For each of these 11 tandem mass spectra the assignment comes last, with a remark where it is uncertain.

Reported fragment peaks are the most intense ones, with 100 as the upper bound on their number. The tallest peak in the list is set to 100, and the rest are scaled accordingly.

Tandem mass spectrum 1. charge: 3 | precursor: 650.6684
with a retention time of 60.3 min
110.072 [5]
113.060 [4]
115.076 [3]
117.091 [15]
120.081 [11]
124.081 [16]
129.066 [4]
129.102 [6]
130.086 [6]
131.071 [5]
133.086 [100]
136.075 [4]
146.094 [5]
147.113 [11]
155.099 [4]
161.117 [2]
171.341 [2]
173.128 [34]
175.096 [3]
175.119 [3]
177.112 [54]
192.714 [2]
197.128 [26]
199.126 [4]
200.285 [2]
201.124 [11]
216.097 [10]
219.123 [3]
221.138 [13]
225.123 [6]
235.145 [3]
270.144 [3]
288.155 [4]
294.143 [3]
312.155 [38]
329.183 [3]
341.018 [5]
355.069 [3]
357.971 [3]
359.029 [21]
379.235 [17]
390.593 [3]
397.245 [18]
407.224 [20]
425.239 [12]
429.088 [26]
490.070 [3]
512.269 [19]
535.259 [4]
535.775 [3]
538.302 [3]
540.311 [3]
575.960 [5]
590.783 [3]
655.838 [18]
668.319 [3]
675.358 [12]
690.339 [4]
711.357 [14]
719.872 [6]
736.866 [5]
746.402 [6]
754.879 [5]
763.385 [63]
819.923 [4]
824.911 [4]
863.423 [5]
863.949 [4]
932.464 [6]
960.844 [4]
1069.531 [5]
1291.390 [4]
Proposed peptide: (-17.03)-QISLSQLQHDAAHMFIK - 99%
Formula: C87H136N24O25S
Explained peaks:
* 147.11 = y1
* 538.30 = y4
* 675.36 = y5
* 746.40 = y6
* 932.46 = y8
* 1069.53 = y9
* 535.26 = y9²⁺
* 655.84 = y11²⁺
* 719.87 = y12²⁺
* 763.39 = y13²⁺
* 819.92 = y14²⁺
* 575.96 = y15³⁺
* 225.12 = b2
* 312.16 = b3
* 425.24 = b4
* 512.27 = b5
* 129.10 = y1-H2O
* 130.09 = y1-NH3
* 590.78 = y10-NH3²⁺
* 711.36 = y12-NH3²⁺
* 754.88 = y13-NH3²⁺
* 294.14 = b3-H2O
* 407.22 = b4-H2O
* 197.13 = a2
* 397.25 = a4
* 270.14 = SLS-H2O internal
* 288.16 = SLS internal
* 329.18 = LSQ internal
* 110.07 = imm. H
* 120.08 = imm. F

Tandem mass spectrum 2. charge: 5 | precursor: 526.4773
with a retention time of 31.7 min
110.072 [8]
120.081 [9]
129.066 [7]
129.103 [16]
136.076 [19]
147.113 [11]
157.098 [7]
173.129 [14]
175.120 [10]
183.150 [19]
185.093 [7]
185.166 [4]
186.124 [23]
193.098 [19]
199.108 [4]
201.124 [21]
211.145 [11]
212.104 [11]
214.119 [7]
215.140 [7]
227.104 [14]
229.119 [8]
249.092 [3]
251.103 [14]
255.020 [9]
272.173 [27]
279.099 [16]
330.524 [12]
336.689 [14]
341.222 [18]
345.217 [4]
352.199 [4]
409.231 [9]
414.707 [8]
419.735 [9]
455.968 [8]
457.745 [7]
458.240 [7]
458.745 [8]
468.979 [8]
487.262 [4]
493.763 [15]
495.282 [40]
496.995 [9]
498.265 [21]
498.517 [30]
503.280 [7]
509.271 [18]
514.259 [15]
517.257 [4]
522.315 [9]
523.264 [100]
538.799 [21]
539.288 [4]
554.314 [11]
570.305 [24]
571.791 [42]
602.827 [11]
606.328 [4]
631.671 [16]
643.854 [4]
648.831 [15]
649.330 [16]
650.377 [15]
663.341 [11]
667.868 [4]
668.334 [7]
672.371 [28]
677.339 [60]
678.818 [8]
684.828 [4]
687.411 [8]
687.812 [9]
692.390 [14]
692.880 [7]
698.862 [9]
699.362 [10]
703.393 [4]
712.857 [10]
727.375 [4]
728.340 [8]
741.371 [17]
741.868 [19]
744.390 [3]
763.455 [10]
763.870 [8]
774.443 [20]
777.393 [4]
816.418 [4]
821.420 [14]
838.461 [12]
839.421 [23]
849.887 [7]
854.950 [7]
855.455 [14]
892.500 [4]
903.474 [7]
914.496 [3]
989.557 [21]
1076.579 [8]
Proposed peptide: RSQPYRGAEPPGGAGASPELQLHPR - 99%
Formula: C113H178N38O35
Explained peaks:
* 175.12 = y1
* 272.17 = y2
* 409.23 = y3
* 522.32 = y4
* 650.38 = y5
* 763.46 = y6
* 892.50 = y7
* 989.56 = y8
* 495.28 = y8²⁺
* 330.52 = y8³⁺
* 1076.58 = y9
* 538.80 = y9²⁺
* 602.83 = y11²⁺
* 458.75 = b8²⁺
* 523.26 = b9²⁺
* 571.79 = b10²⁺
* 648.83 = b12²⁺
* 677.34 = b13²⁺
* 712.86 = b14²⁺
* 741.37 = b15²⁺
* 414.71 = b7-NH3²⁺
* 514.26 = b9-H2O²⁺
* 668.33 = b13-H2O²⁺
* 212.10 = PGG internal
* 110.07 = imm. H
* 136.08 = imm. Y
* 649.33 = b12²⁺ iso1
* 741.87 = b15²⁺ iso1

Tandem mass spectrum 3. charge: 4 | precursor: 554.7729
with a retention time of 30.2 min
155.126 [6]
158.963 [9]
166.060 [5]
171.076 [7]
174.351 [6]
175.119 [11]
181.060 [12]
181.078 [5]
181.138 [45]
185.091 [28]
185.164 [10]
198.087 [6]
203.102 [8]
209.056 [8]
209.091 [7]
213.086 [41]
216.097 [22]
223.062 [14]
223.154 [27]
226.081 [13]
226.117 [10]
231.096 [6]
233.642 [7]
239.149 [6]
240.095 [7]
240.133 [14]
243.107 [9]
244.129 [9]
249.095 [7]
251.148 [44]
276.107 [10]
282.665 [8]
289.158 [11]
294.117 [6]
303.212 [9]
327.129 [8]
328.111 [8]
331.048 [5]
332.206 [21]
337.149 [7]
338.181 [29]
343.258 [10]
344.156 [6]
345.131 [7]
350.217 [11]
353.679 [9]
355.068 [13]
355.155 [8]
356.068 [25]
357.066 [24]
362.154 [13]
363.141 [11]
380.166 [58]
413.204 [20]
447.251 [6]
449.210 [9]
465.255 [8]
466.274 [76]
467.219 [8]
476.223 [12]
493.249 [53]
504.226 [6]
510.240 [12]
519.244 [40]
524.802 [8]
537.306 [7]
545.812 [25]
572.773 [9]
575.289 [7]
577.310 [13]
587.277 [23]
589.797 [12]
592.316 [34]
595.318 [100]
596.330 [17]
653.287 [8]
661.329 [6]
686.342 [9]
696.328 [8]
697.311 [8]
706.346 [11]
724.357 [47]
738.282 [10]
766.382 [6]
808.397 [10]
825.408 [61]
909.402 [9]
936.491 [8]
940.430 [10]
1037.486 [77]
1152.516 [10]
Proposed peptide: NQHLVSQQKDPDTEEYRK selected as M+1 - 90%
Formula: C93H147N29O34
Explained peaks:
* 303.21 = y2
* 466.27 = y3
* 233.64 = y3²⁺
* 595.32 = y4
* 724.36 = y5
* 825.41 = y6
* 413.20 = y6²⁺
* 940.43 = y7
* 1037.49 = y8
* 519.24 = y8²⁺
* 1152.52 = y9
* 243.11 = b2
* 380.17 = b3
* 493.25 = b4
* 592.32 = b5
* 589.80 = b10²⁺
* 577.31 = y4-H2O
* 289.16 = y4-H2O²⁺
* 706.35 = y5-H2O
* 353.68 = y5-H2O²⁺
* 510.24 = y8-H2O²⁺
* 696.33 = y11-NH3²⁺
* 226.08 = b2-NH3
* 362.15 = b3-H2O
* 363.14 = b3-NH3
* 476.22 = b4-NH3
* 575.29 = b5-NH3
* 661.33 = b6-H2O
* 465.26 = a4
* 185.09 = DP-CO internal
* 198.09 = SQ-H2O internal
* 203.10 = TE-CO internal
* 213.09 = DP internal
* 216.10 = SQ internal
* 223.15 = HL-CO internal
* 231.10 = TE internal
* 244.13 = KD internal
* 251.15 = HL internal
* 328.11 = DPD internal
* 344.16 = SQQ internal
* 350.22 = HLV internal
* 449.21 = EYR internal

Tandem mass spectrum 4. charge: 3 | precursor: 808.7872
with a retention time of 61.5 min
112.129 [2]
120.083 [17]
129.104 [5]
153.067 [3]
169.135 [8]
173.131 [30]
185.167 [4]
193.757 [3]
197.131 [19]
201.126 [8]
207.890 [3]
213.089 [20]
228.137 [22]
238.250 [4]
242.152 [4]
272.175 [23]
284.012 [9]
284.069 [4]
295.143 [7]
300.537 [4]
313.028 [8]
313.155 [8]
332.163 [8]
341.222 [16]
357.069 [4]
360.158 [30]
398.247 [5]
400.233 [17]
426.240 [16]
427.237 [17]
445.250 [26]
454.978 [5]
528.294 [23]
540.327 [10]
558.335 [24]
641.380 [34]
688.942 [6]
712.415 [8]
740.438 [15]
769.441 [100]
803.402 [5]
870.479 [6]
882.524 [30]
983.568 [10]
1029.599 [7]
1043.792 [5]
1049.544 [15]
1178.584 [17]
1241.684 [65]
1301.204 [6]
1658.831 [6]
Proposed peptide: TVPVFTLPSQLPDFLGALQQPR - 90%
Formula: C113H178N28O31
Explained peaks:
* 272.18 = y2
* 400.23 = y3
* 528.29 = y4
* 641.38 = y5
* 712.42 = y6
* 769.44 = y7
* 882.52 = y8
* 1029.60 = y9
* 1241.68 = y11
* 201.13 = b2
* 740.44 = b7-H2O
* 173.13 = a2
* 169.14 = VP-CO internal
* 197.13 = VP internal
* 213.09 = PD internal
* 242.15 = QL internal
* 295.14 = PSQ-H2O internal
* 313.16 = PSQ internal
* 360.16 = PDF internal
* 426.24 = LPSQ internal
* 445.25 = PVFT internal
* 558.34 = PVFTL internal
* 120.08 = imm. F

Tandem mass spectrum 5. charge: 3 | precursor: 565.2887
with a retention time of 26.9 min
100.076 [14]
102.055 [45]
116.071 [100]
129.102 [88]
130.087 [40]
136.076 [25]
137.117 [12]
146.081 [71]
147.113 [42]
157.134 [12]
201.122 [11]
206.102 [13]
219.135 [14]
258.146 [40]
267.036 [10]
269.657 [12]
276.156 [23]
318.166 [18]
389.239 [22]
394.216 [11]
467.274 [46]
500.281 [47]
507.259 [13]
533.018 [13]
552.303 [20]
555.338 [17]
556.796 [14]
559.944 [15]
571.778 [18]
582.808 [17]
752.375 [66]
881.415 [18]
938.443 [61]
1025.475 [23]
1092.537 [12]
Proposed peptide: RKAAQNSGEAEYIEK - 99%
Formula: C71H116N22O26
Explained peaks:
* 147.11 = y1
* 276.16 = y2
* 389.24 = y3
* 552.30 = y4
* 752.38 = y6
* 881.42 = y7
* 938.44 = y8
* 1025.48 = y9
* 555.34 = b5
* 507.26 = b10²⁺
* 571.78 = b11²⁺
* 129.10 = y1-H2O
* 130.09 = y1-NH3
* 258.15 = y2-H2O
* 269.66 = b5-NH3²⁺
* 102.06 = imm. E
* 136.08 = imm. Y

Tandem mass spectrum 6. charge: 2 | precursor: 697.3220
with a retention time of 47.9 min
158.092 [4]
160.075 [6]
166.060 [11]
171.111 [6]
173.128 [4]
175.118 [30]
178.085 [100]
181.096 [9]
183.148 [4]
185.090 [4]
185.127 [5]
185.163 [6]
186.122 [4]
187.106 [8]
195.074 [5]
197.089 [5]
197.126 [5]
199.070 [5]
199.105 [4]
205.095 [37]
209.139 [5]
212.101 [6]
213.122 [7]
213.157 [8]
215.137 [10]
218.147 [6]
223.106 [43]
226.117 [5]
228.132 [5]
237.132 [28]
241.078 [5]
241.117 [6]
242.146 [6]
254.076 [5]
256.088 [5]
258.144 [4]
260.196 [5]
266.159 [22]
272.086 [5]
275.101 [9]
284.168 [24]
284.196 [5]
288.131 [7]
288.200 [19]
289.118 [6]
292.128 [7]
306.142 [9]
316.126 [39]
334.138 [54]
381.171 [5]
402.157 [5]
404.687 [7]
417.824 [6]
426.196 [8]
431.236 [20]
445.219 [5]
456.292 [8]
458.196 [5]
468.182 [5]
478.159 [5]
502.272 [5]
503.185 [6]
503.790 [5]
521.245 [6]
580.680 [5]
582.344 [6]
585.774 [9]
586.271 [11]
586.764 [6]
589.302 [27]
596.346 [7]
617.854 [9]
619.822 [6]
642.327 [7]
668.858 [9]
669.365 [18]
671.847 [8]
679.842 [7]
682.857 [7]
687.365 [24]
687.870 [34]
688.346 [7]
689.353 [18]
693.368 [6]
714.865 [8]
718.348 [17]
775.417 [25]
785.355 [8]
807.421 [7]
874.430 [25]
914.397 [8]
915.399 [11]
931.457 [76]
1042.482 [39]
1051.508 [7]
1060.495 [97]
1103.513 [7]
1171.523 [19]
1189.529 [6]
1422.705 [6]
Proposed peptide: (+42.01)-YQEGGVESAFHK - 99%
Formula: C62H88N16O21
Explained peaks:
* 284.17 = y2
* 431.24 = y3
* 502.27 = y4
* 589.30 = y5
* 718.35 = y6
* 874.43 = y8
* 931.46 = y9
* 1060.50 = y10
* 334.14 = b2
* 266.16 = y2-H2O
* 1042.48 = y10-H2O
* 1171.52 = y11-NH3
* 585.77 = y11-H2O²⁺
* 586.27 = y11-NH3²⁺
* 316.13 = b2-H2O
* 178.09 = a1
* 306.14 = a2

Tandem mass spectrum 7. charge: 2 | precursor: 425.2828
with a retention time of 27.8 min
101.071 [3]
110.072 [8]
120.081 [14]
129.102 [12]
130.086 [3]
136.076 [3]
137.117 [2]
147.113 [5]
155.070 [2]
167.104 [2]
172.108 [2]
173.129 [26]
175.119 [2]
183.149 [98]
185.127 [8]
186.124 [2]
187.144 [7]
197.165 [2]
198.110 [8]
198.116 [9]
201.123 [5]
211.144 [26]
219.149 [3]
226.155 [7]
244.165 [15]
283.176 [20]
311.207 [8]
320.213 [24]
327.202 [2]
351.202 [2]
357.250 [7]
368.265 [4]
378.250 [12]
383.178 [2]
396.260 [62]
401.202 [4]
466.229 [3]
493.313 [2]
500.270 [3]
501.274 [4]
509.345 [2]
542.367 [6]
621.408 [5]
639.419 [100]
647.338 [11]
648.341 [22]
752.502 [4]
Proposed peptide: PLPGKLPK - 99%
Formula: C41H72N10O9
Explained peaks:
* 147.11 = y1
* 244.17 = y2
* 357.25 = y3
* 542.37 = y5
* 639.42 = y6
* 320.21 = y6²⁺
* 752.50 = y7
* 211.14 = b2
* 493.31 = b5
* 129.10 = y1-H2O
* 130.09 = y1-NH3
* 226.16 = y2-H2O
* 183.15 = a2
* 186.12 = GK internal
* 283.18 = PGK internal
* 396.26 = LPGK internal

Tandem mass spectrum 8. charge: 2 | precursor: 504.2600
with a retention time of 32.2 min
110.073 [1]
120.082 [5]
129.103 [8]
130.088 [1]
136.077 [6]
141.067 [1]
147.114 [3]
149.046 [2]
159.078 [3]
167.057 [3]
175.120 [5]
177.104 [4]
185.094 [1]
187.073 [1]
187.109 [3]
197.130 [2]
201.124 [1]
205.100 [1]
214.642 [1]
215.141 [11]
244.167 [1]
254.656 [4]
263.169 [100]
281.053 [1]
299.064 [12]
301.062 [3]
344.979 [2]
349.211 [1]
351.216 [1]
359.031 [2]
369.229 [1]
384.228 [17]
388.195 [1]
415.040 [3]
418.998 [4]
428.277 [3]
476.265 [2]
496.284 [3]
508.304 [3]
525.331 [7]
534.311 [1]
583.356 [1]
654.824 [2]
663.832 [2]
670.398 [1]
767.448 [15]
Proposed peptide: (-17.03)-QELEYKSK - 50%; GFYDPPRR - 5%
Explained peaks (first sequence):
* 147.11 = y1
* 129.10 = y1-H2O
* 130.09 = y1-NH3
* 136.08 = imm. Y

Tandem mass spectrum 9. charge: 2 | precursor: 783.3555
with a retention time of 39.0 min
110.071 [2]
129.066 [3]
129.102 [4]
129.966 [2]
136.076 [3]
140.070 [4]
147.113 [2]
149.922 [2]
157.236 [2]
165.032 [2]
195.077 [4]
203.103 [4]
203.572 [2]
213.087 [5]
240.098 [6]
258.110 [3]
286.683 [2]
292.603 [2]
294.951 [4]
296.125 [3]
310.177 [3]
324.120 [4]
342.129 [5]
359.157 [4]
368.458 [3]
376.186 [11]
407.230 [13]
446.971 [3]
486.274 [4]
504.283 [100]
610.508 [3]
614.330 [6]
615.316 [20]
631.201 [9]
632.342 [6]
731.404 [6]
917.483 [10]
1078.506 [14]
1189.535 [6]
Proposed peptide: ETEQ(+0.98)C(+57.02)WVQPPYK - 85%; ETEQC(+57.02)WVQPPYK selected as M+1 - 10%
Formula: C70H100N16O23S
Explained peaks (first sequence):
* 147.11 = y1
* 310.18 = y2
* 407.23 = y3
* 504.28 = y4
* 632.34 = y5
* 731.40 = y6
* 917.48 = y7
* 129.10 = y1-H2O
* 486.27 = y4-H2O
* 615.32 = y5-NH3
* 1189.54 = y9-NH3
* 213.09 = b2-H2O
* 342.13 = b3-H2O
* 631.20 = b5-H2O
* 203.10 = a2
* 136.08 = imm. Y

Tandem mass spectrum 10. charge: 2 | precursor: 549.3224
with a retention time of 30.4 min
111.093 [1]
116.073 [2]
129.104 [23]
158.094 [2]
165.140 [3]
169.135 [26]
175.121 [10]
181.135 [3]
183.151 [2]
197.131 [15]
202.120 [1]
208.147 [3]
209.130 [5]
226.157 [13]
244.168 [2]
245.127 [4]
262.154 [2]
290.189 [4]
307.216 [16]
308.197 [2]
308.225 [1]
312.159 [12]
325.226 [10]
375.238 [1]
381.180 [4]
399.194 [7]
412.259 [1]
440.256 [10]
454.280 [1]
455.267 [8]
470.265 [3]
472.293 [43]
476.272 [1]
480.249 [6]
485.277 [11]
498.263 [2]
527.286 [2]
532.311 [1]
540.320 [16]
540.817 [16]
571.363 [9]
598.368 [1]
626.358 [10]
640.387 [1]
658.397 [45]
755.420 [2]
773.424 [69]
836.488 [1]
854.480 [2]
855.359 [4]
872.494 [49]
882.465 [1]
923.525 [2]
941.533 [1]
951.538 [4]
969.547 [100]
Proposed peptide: KPVDSVPLSR - 99%
Formula: C48H84N14O15
Explained peaks:
* 175.12 = y1
* 262.15 = y2
* 375.24 = y3
* 472.29 = y4
* 571.36 = y5
* 658.40 = y6
* 773.42 = y7
* 872.49 = y8
* 969.55 = y9
* 485.28 = y9²⁺
* 226.16 = b2
* 325.23 = b3
* 440.26 = b4
* 527.29 = b5
* 626.36 = b6
* 923.53 = b9
* 158.09 = y1-NH3
* 245.13 = y2-NH3
* 454.28 = y4-H2O
* 455.27 = y4-NH3
* 640.39 = y6-H2O
* 755.42 = y7-H2O
* 854.48 = y8-H2O
* 951.54 = y9-H2O
* 476.27 = y9-H2O²⁺
* 208.15 = b2-H2O
* 209.13 = b2-NH3
* 307.22 = b3-H2O
* 308.20 = b3-NH3
* 412.26 = a4
* 540.32 = parent-H2O²⁺
* 540.82 = parent-NH3²⁺
* 169.14 = PV-CO internal
* 197.13 = PV internal
* 312.16 = PVD internal
* 399.19 = PVDS internal
* 498.26 = PVDSV internal

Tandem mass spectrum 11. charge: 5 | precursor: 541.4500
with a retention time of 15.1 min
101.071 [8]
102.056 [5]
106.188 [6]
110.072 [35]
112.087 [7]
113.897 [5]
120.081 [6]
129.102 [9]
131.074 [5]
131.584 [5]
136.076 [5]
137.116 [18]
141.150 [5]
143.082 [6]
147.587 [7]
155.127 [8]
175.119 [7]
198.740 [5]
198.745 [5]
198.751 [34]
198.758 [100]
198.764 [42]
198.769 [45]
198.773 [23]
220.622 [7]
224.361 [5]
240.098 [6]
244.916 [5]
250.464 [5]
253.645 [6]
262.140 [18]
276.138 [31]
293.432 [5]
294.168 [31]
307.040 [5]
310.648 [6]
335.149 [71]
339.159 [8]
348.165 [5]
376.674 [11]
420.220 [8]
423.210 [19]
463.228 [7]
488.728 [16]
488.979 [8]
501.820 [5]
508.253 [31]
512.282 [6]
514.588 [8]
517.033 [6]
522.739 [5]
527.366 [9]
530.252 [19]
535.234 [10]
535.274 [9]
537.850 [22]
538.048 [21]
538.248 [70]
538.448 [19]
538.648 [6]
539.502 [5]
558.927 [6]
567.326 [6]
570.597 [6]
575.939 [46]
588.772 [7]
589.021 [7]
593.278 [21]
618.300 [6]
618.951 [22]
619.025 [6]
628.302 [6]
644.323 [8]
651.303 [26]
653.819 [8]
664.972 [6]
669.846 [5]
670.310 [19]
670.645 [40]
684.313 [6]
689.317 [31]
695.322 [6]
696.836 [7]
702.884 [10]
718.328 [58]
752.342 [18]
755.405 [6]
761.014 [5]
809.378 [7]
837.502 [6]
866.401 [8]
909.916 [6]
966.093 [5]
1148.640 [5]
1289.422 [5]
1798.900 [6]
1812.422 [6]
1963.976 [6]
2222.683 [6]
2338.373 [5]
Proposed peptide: RHEQSGGPEHGPERGPFRGGQDC(+57.02)R - 90%
Formula: C109H167N43O37S
Explained peaks:
* 175.12 = y1
* 335.15 = y2
* 530.25 = y14³⁺
* 575.94 = y15³⁺
* 618.95 = y16³⁺
* 651.30 = y17³⁺
* 670.31 = y18³⁺
* 689.32 = y19³⁺
* 718.33 = y20³⁺
* 761.01 = y21³⁺
* 294.17 = b2
* 147.59 = b2²⁺
* 423.21 = b3
* 276.14 = b4²⁺
* 695.32 = b6
* 348.17 = b6²⁺
* 752.34 = b7
* 376.67 = b7²⁺
* 310.65 = b5-H2O²⁺
* 339.16 = b6-H2O²⁺
* 537.85 = parent-H2O⁵⁺
* 538.05 = parent-NH3⁵⁺
* 101.07 = imm. Q
* 102.06 = imm. E
* 110.07 = imm. H
* 112.09 = imm. R-NH3
* 120.08 = imm. F
* 670.65 = y18³⁺ iso1

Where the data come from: Species: Homo sapiens. The protease here was trypsin. The experiment used HCD for fragmentation.